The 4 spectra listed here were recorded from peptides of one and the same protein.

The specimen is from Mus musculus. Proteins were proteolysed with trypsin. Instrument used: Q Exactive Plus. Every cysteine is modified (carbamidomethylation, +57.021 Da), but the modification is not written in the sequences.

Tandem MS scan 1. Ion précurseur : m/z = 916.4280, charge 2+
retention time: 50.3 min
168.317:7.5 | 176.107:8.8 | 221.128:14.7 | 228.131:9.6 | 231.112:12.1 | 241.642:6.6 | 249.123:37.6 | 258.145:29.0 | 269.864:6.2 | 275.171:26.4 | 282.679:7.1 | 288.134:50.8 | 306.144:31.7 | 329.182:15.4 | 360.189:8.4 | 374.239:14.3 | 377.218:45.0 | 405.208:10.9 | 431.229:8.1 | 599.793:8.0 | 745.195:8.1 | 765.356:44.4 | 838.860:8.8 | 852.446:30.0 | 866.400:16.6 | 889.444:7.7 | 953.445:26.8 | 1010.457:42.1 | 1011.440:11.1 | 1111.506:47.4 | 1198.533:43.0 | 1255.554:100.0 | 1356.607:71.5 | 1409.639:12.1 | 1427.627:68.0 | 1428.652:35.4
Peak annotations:
- a2+, 221.128
- internal GVA, 228.131
- b2-H2O+, 231.112
- b2+, 249.123
- y3-NH3+, 258.145
- y3+, 275.171
- b3-H2O+, 288.134
- b3+, 306.144
- internal TGVA, 329.182
- y4+, 374.239
- a4+, 377.218
- b4+, 405.208
- y8+, 765.356
- y9+, 866.400
- y10+, 953.445
- y11+, 1010.457
- y12+, 1111.506
- y13+, 1198.533
- y14+, 1255.554
- y15+, 1356.607
- y16-H2O+, 1409.639
- y16+, 1427.627
Leading candidate: FTGVATGSTGSTGSCSVGAK - 0.99

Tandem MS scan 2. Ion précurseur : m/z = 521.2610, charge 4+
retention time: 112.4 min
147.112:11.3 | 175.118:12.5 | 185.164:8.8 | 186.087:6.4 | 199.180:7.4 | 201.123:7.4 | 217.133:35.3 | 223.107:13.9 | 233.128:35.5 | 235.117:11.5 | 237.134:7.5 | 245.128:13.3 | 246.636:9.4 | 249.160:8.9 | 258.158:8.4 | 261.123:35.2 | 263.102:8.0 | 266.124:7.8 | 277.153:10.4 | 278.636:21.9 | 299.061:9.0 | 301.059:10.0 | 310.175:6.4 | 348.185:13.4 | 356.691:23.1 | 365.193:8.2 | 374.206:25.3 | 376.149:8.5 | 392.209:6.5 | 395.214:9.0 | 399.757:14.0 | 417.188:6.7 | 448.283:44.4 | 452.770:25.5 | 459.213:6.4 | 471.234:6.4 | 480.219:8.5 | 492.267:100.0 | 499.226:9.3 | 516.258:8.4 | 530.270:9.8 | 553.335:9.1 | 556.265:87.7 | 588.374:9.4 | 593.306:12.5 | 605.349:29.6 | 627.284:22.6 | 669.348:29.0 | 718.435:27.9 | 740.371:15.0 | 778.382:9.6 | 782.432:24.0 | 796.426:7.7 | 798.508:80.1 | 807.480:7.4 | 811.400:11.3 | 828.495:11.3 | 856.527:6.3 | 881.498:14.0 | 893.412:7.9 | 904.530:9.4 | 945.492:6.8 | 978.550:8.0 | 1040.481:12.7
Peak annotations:
- y1+, 175.118
- y4-CH4SO++, 246.636
- b2+, 263.102
- y4++, 278.636
- y8+++, 348.185
- internal VHQ, 365.193
- internal PYL, 374.206
- internal DPY, 376.149
- y3-CH4SO+, 395.214
- y3+, 459.213
- a4+, 471.234
- internal DVHQ, 480.219
- y4-CH4SO+, 492.267
- b4+, 499.226
- y4+, 556.265
- y5-CH4SO+, 605.349
- b5+, 627.284
- y5+, 669.348
- y6-CH4SO+, 718.435
- b6+, 740.371
- y6+, 782.432
- b7+, 811.400
- y7-CH4SO+, 881.498
- y7+, 945.492
- y8-CH4SO+, 978.550
- b9+, 1040.481
Leading candidate: FDVHQLANDPYLLPHM[Oxidation]R - 0.99

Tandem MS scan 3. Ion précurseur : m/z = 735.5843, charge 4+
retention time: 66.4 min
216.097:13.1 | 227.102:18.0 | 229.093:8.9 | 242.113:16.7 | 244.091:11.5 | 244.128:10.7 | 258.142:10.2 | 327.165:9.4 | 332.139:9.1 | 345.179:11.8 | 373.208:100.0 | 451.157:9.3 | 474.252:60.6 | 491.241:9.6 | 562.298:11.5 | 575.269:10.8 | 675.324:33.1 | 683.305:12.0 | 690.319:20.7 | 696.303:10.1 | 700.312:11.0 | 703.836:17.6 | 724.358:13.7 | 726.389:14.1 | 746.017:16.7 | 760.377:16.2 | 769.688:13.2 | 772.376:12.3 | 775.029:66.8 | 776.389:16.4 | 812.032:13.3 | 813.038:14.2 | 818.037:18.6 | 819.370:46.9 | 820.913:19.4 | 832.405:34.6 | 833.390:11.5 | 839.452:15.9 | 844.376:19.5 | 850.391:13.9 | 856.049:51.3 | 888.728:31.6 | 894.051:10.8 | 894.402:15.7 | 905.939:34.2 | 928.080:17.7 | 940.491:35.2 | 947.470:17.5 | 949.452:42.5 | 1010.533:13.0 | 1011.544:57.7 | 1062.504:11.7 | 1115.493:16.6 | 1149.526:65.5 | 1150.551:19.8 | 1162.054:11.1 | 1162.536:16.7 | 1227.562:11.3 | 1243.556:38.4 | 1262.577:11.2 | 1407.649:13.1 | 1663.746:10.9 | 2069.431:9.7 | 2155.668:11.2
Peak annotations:
- internal TN, 216.097
- internal PE, 227.102
- internal NN, 229.093
- b3-H2O+, 242.113
- internal NE, 244.091
- internal DK, 244.128
- y2-H2O+, 258.142
- internal KES-H2O, 327.165
- internal KES, 345.179
- y3+, 373.208
- y4+, 474.252
- y10++, 575.269
- y12++, 675.324
- y13++, 703.836
- y21+++, 746.017
- y14++, 760.377
- y22+++, 775.029
- y23+++, 818.037
- y7+, 819.370
- y16++, 832.405
- y24+++, 856.049
- b26+++, 888.728
- y17++, 905.939
- y8+, 947.470
- y18++, 949.452
- y9+, 1062.504
- y10+, 1149.526
- y22++, 1162.054
Leading candidate: ASTNNESSNHSFGSLGSLSDKESETPEK - 0.99

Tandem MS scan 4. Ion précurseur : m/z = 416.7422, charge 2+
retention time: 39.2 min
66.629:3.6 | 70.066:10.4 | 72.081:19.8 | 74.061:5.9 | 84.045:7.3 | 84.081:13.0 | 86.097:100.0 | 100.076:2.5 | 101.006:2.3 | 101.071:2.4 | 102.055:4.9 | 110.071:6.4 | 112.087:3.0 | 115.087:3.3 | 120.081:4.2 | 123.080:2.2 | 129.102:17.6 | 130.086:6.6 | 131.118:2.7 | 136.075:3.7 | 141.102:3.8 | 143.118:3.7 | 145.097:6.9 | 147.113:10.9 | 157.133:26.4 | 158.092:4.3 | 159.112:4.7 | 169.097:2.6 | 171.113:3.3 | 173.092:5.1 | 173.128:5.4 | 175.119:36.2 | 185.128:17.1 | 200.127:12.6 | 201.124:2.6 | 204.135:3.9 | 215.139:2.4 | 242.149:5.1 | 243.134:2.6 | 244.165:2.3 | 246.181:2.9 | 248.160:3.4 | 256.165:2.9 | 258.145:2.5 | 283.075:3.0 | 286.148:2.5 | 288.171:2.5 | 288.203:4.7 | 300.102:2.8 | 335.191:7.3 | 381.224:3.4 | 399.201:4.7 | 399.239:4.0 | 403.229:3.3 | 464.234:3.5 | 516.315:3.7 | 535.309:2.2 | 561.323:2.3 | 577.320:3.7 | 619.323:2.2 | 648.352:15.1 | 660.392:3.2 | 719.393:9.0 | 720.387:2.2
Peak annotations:
- T immonium, 74.061
- E-H2O immonium, 84.045
- K-NH3 immonium, 84.081
- L/I immonium, 86.097
- E immonium, 102.055
- y1-H2O+, 129.102
- y1-NH3+, 130.086
- y1+, 147.113
- a2+, 157.133
- b2+, 185.128
- internal LE-CO, 215.139
- internal LE, 243.134
- y2+, 248.160
- b3+, 256.165
- y3+, 335.191
- y4+, 464.234
- y5+, 577.320
- y6+, 648.352
- y7+, 719.393
Leading candidate: LAALESTK - 0.99

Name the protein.
Serine/threonine-protein kinase tousled-like 1 (Tlk1, Q8C0V0).

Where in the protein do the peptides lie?
FTGVATGSTGSTGSCSVGAK (67-86), ASTNNESSNHSFGSLGSLSDKESETPEK (87-114), LAALESTK (221-228), FDVHQLANDPYLLPHMR (723-739).

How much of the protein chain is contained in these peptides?
10% (73 of 766 residues).